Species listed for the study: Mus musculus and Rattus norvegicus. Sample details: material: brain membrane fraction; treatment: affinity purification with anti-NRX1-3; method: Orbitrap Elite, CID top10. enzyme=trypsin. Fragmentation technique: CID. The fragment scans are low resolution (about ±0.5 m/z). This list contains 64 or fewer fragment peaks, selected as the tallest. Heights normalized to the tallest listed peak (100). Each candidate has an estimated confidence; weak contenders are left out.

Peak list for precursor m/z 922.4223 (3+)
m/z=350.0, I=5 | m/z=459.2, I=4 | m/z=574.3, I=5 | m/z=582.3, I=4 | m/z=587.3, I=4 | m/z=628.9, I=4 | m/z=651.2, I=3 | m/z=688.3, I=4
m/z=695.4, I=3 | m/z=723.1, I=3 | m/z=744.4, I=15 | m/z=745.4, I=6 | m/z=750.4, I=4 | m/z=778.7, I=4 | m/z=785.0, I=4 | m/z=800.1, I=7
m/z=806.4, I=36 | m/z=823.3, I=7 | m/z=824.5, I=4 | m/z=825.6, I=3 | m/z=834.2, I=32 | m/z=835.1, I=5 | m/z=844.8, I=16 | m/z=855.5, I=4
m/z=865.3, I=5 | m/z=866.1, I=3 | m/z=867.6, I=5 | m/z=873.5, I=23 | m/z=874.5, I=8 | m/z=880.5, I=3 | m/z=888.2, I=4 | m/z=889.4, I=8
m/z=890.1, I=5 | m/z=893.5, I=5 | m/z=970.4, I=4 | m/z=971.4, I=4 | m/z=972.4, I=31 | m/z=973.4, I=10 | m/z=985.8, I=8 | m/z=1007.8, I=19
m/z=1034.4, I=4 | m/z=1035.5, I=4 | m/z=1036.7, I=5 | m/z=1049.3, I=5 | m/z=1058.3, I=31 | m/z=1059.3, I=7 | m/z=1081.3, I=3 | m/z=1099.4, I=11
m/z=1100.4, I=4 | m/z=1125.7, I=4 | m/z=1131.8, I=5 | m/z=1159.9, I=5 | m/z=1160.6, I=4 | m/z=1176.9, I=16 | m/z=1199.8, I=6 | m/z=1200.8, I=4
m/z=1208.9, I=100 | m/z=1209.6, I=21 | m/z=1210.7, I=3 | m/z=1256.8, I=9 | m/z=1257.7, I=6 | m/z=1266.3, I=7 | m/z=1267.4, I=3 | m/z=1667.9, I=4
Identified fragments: y3 +FHR 459.2; y4 +D 574.3; y6 +GL 744.4; y7 +E 873.5; y11 1256.8; y11^2 628.9; y15^2 834.2; y18^2 +AFE 1007.8; y19^2 +T 1058.3; y20^2 +M(+15.99) 1131.8; y22^2 +PG 1208.9; y22^3 806.4; y23^2 +D 1266.3; y23^3 844.8; b3 +MCD 350.0; b6 +PGM(+15.99) 651.2; b8 +TA 823.3; b9 +F 970.4; b10 +E 1099.4; y7-18 855.5; y8 or y17^2 972.4; y6 isotope 745.4; y7 isotope 874.5; b10 isotope 1100.4; y11 isotope 1257.7
Sequences that fit:
1) MCDPGM(+15.99)TAFEPEALGNLVEGLDFHR - moderate, 75%
2) MCDP(+15.99)GMTAFEPEALGNLVEGLDFHR - very low, 20%
The doubt is over which residue is modified.
Precursor neutral mass: 2764.245 Da